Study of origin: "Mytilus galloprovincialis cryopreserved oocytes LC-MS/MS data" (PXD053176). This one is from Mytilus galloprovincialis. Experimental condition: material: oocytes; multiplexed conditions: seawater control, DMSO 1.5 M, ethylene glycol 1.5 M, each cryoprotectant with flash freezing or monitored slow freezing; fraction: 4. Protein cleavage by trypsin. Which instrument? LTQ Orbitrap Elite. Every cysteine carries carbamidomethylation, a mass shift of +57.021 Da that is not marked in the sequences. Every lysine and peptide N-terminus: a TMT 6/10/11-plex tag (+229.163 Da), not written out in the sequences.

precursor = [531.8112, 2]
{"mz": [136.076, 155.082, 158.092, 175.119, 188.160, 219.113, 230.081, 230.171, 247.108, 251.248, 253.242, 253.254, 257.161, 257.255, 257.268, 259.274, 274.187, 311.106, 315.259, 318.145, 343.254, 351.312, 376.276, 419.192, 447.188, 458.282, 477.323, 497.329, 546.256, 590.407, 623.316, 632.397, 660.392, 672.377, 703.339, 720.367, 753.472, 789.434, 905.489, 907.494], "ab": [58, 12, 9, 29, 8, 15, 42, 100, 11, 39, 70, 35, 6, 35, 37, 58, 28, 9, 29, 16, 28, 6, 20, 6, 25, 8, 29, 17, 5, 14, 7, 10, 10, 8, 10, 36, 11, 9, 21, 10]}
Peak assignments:
| m/z | ion |
|---|---|
| 175.12 | y_1 |
| 274.19 | y_2 |
| 623.32 | y_5 |
| 720.37 | y_6 |
| 343.25 | b_1 |
| 497.33 | b_3 |
| 660.39 | b_4 |
| 789.43 | b_5 |
| 158.09 | y_1-NH3 |
| 257.16 | y_2-NH3 |
| 703.34 | y_6-NH3 |
| 315.26 | a_1 |
| 632.40 | a_4 |
| 318.15 | PGY internal |
| 447.19 | PGYE internal |
| 546.26 | PGYEV internal |
| 136.08 | imm. Y |
| 230.17 | cleaved tag |
Peptide: LPGYEVR
Confidence: very strong
Modified residues: only the fixed ones; Formula: C46[13C]4H80N11[15N]O13; Calculated mass: 1061.6072 Da; Precursor mass error: +0.6 ppm; Matched intensity: 46%; Bonds covered: 6 of 6; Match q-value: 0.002; Protein's organism: Mytilus galloprovincialis; Observed mass: 1061.608 Da; Order taken from the database: none